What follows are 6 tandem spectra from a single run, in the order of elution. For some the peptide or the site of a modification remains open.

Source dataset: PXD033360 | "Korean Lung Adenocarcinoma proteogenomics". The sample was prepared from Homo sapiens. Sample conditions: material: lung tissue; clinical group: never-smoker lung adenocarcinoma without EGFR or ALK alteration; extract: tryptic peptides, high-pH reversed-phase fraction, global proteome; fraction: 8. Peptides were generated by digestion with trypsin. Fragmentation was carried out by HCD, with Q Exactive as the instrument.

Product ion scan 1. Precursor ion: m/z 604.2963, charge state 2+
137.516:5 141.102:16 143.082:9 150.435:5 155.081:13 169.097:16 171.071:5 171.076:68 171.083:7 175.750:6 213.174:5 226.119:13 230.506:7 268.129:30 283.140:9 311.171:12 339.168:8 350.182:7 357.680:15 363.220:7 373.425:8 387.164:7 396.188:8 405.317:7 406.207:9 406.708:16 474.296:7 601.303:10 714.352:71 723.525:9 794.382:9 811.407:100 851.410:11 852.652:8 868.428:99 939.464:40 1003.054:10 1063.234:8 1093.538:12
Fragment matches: none made
Putative IDs: not identified

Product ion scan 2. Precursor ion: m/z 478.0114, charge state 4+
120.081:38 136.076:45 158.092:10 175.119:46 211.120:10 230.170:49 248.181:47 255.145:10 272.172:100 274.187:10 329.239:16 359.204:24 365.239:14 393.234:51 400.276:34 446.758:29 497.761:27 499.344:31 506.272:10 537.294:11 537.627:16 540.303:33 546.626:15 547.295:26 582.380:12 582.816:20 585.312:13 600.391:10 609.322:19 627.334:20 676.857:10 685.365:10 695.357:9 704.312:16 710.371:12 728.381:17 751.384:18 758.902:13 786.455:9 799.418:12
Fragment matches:
y1: 175.12
y2: 272.17
y9++: 506.27
y13++: 685.37
y14++: 758.90
b1: 393.23
b2: 540.30
b3: 627.33
b4: 728.38
b5: 799.42
b13+++: 546.63
y1-NH3: 158.09
y2-NH3: 255.15
y7-NH3: 751.38
y9-NH3++: 497.76
y10-NH3++: 547.30
y11-NH3++: 582.82
y13-NH3++: 676.86
b3-H2O: 609.32
b4-H2O: 710.37
a1: 365.24
imm. F: 120.08
imm. Y: 136.08
intact tag: 230.17
Putative IDs:
  (+229.16)-YFSTAVSRPGRGEPR | 0.98
Modified residues: a TMT 6/10/11-plex tag on the N-terminus
Formula: C81[13C]4H134N25[15N]O24
Intensity explained: 68%
Likely also present: (+229.16)-VAVTEGC(+57.02)QPSR (3+, m/z 478.25): y3 359.20, b2 400.28, b3 499.34, b4 600.39, y6 704.31, b6 786.46

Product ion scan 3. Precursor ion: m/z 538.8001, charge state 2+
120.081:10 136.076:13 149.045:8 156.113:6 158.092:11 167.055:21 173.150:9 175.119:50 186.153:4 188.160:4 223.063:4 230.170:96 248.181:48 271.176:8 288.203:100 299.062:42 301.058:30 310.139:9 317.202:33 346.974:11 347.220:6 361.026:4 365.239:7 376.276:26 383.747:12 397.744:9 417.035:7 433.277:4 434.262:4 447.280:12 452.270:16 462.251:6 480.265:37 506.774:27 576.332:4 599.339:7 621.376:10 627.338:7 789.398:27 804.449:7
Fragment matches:
y1: 175.12
y2: 288.20
b1: 317.20
b2: 480.27
b5: 789.40
y1-NH3: 158.09
y2-NH3: 271.18
b2-H2O: 462.25
a2: 452.27
int PPD: 310.14
imm. Y: 136.08
intact tag: 230.17
Putative IDs:
  (+229.16)-SYPPDLR | 0.45

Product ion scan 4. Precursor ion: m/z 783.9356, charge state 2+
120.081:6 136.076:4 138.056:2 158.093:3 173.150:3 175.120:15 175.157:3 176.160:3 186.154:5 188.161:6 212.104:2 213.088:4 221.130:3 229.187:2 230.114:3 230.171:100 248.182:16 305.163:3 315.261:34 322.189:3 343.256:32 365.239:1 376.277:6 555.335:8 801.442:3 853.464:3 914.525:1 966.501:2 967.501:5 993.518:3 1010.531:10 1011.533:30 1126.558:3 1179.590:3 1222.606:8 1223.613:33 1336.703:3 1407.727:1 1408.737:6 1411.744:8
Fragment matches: none made
Putative IDs: unassigned

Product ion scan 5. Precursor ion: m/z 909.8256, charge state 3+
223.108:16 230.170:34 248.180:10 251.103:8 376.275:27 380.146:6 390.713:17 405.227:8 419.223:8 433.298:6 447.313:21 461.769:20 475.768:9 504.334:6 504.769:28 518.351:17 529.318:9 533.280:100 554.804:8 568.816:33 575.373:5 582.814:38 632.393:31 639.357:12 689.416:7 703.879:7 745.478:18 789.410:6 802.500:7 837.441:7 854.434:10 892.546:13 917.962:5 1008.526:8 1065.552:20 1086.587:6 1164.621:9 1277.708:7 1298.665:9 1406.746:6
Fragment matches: none made
Putative IDs: not identified

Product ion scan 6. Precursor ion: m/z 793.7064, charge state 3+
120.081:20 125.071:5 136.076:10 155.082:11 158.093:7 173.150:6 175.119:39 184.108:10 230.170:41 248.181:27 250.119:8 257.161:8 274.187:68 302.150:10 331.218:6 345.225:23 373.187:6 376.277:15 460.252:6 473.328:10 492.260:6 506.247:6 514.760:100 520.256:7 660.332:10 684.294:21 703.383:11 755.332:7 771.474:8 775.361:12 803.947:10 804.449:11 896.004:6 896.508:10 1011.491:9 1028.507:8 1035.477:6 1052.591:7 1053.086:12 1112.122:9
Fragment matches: none made
Putative IDs: unassigned